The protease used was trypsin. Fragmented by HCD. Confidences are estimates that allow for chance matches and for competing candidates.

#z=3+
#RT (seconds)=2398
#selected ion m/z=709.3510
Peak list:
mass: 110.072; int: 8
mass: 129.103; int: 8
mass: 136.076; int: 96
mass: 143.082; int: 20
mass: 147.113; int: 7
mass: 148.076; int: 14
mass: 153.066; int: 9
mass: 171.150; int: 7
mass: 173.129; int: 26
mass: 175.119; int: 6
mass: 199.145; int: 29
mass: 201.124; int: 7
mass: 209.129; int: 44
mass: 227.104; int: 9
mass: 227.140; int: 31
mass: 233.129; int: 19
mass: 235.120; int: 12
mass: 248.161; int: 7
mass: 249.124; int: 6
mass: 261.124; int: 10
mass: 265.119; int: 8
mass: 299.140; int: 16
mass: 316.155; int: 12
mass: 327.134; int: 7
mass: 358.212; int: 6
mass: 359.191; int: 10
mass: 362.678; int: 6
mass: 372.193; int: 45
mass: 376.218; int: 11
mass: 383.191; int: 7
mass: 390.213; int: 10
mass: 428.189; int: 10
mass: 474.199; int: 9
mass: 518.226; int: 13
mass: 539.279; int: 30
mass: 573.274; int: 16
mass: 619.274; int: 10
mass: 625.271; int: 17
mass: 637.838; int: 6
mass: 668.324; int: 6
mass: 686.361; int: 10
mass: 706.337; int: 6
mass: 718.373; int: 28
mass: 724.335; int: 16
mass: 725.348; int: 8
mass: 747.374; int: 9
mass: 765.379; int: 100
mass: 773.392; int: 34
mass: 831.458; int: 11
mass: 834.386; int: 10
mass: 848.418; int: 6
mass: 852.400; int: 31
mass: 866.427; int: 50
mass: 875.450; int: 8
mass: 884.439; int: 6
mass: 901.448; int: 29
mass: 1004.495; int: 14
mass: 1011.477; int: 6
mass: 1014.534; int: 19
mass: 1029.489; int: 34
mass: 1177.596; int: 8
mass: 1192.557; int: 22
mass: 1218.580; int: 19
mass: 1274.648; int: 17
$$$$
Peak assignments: 175.119 y1+, 573.274 y5+, 686.361 y6+, 773.392 y7+, 901.448 y8+, 1014.534 y9+, 1177.596 y10+, 1274.648 y11+, 637.838 y11++, 235.120 b2+, 625.271 b6+, 724.335 b7+, 362.678 b7++, 852.400 b8+, 706.337 b7-H2O+, 834.386 b8-H2O+, 668.324 b12-H2O++, 110.072 Imm-H, 136.076 Imm-Y
Rank 1: HPADFGVQPYLQSLSSHSR
Match confidence: 0.99
PTMs: none
Elemental formula: C94H140N28O29
Matched intensity: 31%
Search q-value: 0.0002
Stretches of unproven order: H1-P2, A3-G6, S15-S18